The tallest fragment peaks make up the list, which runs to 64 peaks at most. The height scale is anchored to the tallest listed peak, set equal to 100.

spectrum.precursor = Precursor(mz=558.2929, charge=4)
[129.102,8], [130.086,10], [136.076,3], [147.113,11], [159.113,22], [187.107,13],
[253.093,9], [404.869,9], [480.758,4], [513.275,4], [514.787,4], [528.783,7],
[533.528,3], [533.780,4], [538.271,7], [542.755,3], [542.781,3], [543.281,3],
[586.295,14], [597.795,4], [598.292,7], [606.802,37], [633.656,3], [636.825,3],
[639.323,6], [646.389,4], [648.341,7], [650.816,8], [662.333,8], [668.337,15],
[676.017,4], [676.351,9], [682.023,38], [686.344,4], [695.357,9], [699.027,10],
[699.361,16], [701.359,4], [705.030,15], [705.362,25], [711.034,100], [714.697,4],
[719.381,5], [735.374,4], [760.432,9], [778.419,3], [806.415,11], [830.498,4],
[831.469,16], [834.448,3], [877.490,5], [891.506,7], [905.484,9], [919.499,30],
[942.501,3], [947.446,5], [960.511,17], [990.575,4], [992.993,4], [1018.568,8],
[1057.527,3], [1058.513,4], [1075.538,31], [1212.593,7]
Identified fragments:
- y1-H2O, 129.10
- y1-NH3, 130.09
- imm(Y), 136.08
- y1, 147.11
- a2, 159.11
- b2, 187.11
- int(HD), 253.09
- y10 3+, 404.87
- y8 2+, 480.76
- y18 4+, 533.53
- y18 4+ iso1, 533.78
- y9 2+, 538.27
- y10-H2O 2+, 597.80
- y10-NH3 2+, 598.29
- y10 2+, 606.80
- y5, 646.39
- y16 3+, 648.34
- y17 3+, 682.02
- b18 3+, 695.36
- y18 3+, 711.03
- y6, 760.43
- y7, 831.47
- b7, 834.45
- a8, 877.49
- b8, 905.48
- y8-H2O, 942.50
- y8, 960.51
- a9, 990.58
- b9, 1018.57
- y9-H2O, 1057.53
- y9-NH3, 1058.51
- y9, 1075.54
- y10, 1212.59
Likeliest peptide: VSTYRLNALHDEANTRIEK - very strong
Modifications: none
Calculated mass: 2229.1502 Da
Matched intensity: 64%
Backbone bonds with an ion: 12 of 18
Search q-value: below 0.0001
Order not fixed by the main ion series: Y4-N7, T15-E18

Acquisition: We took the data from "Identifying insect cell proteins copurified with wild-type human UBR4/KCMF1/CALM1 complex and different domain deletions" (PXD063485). This one is from Trichoplusia ni. Conditions of this sample: strain: High Five cells; material: purified recombinant human UBR4/KCMF1/CALM1 complex with copurified insect proteins; extract: HisTrap affinity and size-exclusion purification. Protein cleavage by trypsin. Instrument = Orbitrap Exploris 480; fragmentation = HCD.